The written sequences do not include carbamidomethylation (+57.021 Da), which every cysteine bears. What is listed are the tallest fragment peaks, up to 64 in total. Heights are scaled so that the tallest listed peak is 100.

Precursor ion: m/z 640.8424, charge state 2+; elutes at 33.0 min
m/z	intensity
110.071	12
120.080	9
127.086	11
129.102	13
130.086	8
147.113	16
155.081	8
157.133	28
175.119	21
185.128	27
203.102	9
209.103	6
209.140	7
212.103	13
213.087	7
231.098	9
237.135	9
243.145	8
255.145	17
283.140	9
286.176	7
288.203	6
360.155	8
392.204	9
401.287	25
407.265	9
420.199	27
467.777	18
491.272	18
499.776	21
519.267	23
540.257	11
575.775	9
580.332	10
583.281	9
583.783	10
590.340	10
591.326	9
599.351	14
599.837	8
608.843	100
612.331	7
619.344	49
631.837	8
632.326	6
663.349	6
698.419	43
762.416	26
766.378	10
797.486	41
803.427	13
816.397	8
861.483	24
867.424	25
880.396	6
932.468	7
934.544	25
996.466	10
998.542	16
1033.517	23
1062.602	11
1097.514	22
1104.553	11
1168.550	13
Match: GPGAHVVM[Oxidation]DILR (almost certain)
Chemical formula: C55H93N17O16S; Calculated mass: 1279.6707 Da; Error: -0.3 ppm; Intensity explained: 58%; Protein: Fructose-1,6-bisphosphatase class 3 (fbp, A0A2M8TLR6); Location: 209-220; Taxon: Prevotella intermedia; Precursor neutral mass: 1279.670 Da
Matched peaks: 608.843 (precursor-CH4SO(2+)), 698.419 (y6-CH4SO), 797.486 (y7-CH4SO), 420.199 (b5), 762.416 (y6), 934.544 (y8-CH4SO), 401.287 (y3), 861.483 (y7), 519.267 (b6), 175.119 (y1), 499.776 (y8(2+)), 467.777 (y8-CH4SO(2+)), 491.272 (a6), 255.145 (a4), 998.542 (y8), 599.351 (y5-CH4SO), 212.103 (b3), 110.071 (Imm-H), 1062.602 (y10-CH4SO), 127.086 (a2), 580.332 (y11-CH4SO(2+)), 283.140 (b4), 392.204 (a5), 631.837 (precursor-H2O(2+)), 816.397 (b9-CH4SO), 155.081 (b2), 612.331 (y11(2+)), 288.203 (y2), 632.326 (precursor-NH3(2+)), 663.349 (y5), 880.396 (b9)
Apparently also in the isolation window: IATETM[Oxidation]PDFIK, 2+, precursor 641.32. Ions: 147.113 (y1), 185.128 (b2), 286.176 (b3), 407.265 (y3), 619.344 (y5), 766.378 (y6), 867.424 (y7), 996.466 (y8), 1097.514 (y9), 1168.550 (y10)

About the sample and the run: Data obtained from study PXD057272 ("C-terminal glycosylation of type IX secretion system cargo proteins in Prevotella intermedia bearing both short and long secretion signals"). This one is from Prevotella intermedia ATCC 25611 = DSM 20706. Sample conditions: strain: ATCC 25611; medium: brain-heart infusion and tryptic soy broth with hemin, vitamin K and cysteine; time: 24 h growth. The peptides result from digestion with trypsin. Source instrument: Orbitrap Fusion Lumos.